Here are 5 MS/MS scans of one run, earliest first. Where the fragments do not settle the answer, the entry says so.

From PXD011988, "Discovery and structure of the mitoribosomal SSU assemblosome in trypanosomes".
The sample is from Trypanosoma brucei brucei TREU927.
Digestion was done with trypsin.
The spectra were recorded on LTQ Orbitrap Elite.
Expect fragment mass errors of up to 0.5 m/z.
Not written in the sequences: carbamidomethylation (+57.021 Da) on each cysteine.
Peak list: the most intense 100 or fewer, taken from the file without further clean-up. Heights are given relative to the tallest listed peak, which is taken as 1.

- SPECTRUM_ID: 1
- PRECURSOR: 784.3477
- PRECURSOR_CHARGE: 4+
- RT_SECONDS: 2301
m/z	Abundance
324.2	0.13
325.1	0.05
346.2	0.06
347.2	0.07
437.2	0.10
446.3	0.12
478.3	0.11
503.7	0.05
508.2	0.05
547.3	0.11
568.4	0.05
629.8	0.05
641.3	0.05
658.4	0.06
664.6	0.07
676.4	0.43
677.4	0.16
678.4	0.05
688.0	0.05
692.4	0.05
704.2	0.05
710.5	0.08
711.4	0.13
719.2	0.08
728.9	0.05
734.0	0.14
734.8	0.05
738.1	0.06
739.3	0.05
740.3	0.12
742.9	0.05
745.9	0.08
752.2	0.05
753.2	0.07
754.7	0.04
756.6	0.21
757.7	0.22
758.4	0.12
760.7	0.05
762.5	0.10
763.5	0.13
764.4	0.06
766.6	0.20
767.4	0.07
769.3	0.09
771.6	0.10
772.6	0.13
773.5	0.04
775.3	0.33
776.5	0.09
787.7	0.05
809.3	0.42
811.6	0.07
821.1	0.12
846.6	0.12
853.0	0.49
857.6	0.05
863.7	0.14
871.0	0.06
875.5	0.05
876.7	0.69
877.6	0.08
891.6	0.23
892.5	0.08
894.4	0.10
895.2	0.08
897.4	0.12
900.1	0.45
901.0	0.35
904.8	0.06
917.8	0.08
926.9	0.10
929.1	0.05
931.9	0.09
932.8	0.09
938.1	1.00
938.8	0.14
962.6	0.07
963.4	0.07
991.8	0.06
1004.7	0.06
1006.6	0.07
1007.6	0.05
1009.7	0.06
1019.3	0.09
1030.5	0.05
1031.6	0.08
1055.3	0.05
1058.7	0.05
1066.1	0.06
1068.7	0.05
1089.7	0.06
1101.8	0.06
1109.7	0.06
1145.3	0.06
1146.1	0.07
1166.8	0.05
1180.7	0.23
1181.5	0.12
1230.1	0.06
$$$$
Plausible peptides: {"YCLAAMASGGCTHNVGESGNASAAVETGTLR with a sodium ion in place of a proton (+21.982 Da); the site is not settled": "90%"}
Matched peaks: y4 at 446.3, y5 at 547.3, y6 at 676.4, y7 at 775.3, y8 at 846.6, y10 at 1004.7, y15²⁺ at 742.9, y16²⁺ at 771.6, y17²⁺ at 821.1, y23³⁺ at 756.6, y25³⁺ at 809.3, y26³⁺ at 853.0, y27³⁺ at 876.7, y28³⁺ at 900.1, y29³⁺ at 938.1, b2 at 324.2, b3 at 437.2, b4 at 508.2, b6 at 710.5, b20²⁺ at 1030.5, b21²⁺ at 1066.1, b24²⁺ at 1180.7, b25²⁺ at 1230.1, y7-NH3 at 758.4, y16-H2O²⁺ at 762.5, b7-H2O at 763.5, y6 13C at 677.4, b7-H2O 13C at 764.4, y7 13C at 776.5

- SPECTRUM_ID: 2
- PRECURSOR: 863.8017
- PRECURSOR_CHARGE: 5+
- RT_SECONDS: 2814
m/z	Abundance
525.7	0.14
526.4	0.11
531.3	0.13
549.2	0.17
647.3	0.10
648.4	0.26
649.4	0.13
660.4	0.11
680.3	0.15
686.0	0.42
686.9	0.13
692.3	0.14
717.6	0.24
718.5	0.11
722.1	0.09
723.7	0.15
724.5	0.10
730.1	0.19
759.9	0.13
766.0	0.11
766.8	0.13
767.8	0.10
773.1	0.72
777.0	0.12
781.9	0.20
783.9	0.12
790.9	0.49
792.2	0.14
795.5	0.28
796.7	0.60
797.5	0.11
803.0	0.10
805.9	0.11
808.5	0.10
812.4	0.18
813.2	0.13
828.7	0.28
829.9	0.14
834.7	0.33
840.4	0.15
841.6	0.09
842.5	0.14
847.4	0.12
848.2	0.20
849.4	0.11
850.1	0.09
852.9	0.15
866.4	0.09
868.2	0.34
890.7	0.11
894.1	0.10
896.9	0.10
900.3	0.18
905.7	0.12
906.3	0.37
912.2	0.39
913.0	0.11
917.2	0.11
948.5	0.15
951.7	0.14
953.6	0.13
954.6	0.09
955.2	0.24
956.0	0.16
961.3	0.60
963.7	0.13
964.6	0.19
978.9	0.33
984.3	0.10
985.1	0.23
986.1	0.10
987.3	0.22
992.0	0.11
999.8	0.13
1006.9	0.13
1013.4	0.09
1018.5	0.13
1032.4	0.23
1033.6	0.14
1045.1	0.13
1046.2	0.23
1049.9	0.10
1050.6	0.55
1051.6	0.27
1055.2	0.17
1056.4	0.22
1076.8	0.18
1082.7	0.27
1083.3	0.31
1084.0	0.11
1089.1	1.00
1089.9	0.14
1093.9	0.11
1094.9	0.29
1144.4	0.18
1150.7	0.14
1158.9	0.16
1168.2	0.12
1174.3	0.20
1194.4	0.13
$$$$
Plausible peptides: unassigned

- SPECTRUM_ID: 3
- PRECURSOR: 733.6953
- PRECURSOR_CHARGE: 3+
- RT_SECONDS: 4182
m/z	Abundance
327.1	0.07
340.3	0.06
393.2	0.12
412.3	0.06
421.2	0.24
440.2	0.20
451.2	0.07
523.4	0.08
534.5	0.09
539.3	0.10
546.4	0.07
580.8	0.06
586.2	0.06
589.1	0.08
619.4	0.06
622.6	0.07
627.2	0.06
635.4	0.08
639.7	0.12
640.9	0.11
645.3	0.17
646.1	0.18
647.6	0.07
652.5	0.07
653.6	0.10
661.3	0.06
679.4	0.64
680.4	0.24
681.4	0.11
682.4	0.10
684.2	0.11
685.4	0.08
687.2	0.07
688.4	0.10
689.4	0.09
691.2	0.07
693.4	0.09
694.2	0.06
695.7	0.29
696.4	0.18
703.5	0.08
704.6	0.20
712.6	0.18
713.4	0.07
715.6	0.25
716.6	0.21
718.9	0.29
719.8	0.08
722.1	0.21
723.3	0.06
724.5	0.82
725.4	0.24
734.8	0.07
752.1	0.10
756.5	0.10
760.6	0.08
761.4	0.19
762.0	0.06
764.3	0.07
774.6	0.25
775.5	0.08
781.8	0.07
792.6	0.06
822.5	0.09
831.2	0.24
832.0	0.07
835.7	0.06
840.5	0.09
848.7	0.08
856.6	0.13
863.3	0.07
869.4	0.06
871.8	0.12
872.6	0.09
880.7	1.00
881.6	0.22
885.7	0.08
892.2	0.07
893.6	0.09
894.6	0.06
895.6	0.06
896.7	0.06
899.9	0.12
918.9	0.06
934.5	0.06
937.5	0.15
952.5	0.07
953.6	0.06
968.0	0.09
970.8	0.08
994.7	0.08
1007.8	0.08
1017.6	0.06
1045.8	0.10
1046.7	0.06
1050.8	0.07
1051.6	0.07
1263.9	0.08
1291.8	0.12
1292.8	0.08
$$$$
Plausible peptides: {"DPNIVLYDSPGLTLPGCFAK, carrying a sodium ion in place of a proton (+21.982 Da) at an undetermined site": "40%"}
Matched peaks: y6 at 679.4, y8 at 893.6, y11²⁺ at 580.8, y14²⁺ at 774.6, y15²⁺ at 831.2, y16²⁺ at 880.7, b3 at 327.1, b4 at 440.2, b5 at 539.3, b6 at 652.5, b8 at 952.5, b13²⁺ at 704.6, b6-NH3 at 635.4, b8-H2O at 934.5, b14-H2O²⁺ at 752.1, y6 13C at 680.4, y8 13C at 894.6

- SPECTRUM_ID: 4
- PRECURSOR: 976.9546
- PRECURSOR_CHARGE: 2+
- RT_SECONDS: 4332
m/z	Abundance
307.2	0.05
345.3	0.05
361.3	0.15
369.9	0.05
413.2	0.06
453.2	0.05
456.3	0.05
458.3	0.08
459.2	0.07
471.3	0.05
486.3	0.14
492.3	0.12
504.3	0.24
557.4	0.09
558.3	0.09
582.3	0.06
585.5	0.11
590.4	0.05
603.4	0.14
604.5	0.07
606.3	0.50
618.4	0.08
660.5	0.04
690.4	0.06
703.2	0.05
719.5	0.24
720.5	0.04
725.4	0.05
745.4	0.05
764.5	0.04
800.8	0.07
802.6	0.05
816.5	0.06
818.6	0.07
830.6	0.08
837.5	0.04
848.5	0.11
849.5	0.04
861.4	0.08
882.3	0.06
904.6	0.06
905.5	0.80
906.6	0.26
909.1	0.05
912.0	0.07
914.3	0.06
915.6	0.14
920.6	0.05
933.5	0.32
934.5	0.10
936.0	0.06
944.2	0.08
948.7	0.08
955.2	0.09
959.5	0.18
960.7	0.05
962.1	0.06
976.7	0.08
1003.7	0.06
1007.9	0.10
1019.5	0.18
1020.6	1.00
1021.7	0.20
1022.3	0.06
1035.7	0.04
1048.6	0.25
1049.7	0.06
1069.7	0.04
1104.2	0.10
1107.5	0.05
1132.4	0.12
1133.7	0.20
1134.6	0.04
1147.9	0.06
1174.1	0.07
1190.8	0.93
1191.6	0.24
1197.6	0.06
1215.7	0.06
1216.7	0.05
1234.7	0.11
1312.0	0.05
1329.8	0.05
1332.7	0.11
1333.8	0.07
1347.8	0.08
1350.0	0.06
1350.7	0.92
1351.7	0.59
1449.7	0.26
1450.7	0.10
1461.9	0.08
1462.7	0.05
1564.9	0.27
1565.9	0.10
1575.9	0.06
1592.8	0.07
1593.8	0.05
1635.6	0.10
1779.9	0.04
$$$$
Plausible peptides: {"LGFADVCGIN(deam)GEINMWR": "99%"}
Matched peaks: y2 at 361.3, y3 at 492.3, y4 at 606.3, y5 at 719.5, y6 at 848.5, y7 at 905.5, y8 at 1020.6, y9 at 1133.7, y10 at 1190.8, y11 at 1350.7, y12 at 1449.7, y12²⁺ at 725.4, y13 at 1564.9, y14²⁺ at 818.6, y16²⁺ at 920.6, b5 at 504.3, b6 at 603.4, b9 at 933.5, b10 at 1048.6, b12 at 1234.7, b13 at 1347.8, b14 at 1461.9, b15 at 1592.8, y6-H2O at 830.6, y11-H2O at 1332.7, b5-H2O at 486.3, b6-H2O at 585.5, b7-H2O at 745.4, b8-H2O at 802.6, b9-H2O at 915.6, b13-H2O at 1329.8, b15-NH3 at 1575.9, b6 13C at 604.5, y5 13C at 720.5, y6 13C at 849.5, y7 13C at 906.6, b9 13C at 934.5, y8 13C at 1021.7, b10 13C at 1049.7, y9 13C at 1134.6, y10 13C at 1191.6, y11 13C at 1351.7, y12 13C at 1450.7, b14 13C at 1462.7, y13 13C at 1565.9, b15 13C at 1593.8

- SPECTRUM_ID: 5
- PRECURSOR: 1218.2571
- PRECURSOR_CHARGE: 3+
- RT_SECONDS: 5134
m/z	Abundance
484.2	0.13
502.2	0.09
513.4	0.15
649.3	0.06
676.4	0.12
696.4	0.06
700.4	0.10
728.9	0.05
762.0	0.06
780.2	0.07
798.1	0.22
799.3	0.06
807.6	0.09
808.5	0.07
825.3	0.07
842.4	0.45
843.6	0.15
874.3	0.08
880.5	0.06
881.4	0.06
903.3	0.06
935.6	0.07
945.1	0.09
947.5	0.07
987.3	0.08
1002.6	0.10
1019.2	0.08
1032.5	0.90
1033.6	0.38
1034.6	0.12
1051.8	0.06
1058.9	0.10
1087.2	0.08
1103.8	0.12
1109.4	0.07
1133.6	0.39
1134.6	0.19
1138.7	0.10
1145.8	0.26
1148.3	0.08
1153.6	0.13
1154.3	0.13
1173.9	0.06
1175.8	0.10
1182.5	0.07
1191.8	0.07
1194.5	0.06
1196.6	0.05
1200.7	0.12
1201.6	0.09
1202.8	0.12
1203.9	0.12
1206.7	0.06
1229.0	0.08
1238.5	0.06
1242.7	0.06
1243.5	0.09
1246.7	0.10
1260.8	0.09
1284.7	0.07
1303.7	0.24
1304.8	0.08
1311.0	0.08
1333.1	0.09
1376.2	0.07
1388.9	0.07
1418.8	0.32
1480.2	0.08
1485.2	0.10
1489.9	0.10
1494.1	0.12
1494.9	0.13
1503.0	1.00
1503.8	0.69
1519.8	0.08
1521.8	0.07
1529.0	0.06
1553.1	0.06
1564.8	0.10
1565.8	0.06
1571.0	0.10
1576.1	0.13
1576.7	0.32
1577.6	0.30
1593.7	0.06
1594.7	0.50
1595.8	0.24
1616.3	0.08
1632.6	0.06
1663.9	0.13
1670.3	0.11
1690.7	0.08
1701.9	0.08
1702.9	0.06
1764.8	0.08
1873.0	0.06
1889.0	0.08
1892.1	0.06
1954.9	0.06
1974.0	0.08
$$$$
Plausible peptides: {"EWWFPNEMLDVKDVVTGSTN(deam)GLTPQMYPAAVR": "98%"}
Matched peaks: y5 at 513.4, y6 at 676.4, y8 at 935.6, y9 at 1032.5, y10 at 1133.6, y11 at 1246.7, y12 at 1303.7, y13 at 1418.8, y14 at 1519.8, y16 at 1663.9, y17 at 1764.8, y21²⁺ at 1103.8, y22²⁺ at 1153.6, y25²⁺ at 1333.1, y28²⁺ at 1503.0, y29²⁺ at 1576.7, b3 at 502.2, b4 at 649.3, b15 at 1889.0, b15²⁺ at 945.1, b20²⁺ at 1175.8, b22²⁺ at 1260.8, b23²⁺ at 1311.0, b27²⁺ at 1571.0, b3-H2O at 484.2, b6-H2O at 842.4, b26-H2O²⁺ at 1480.2, y7 or y23³⁺ at 807.6, b6-H2O 13C at 843.6, y9 13C at 1033.6, y10 13C at 1134.6, y12 13C at 1304.8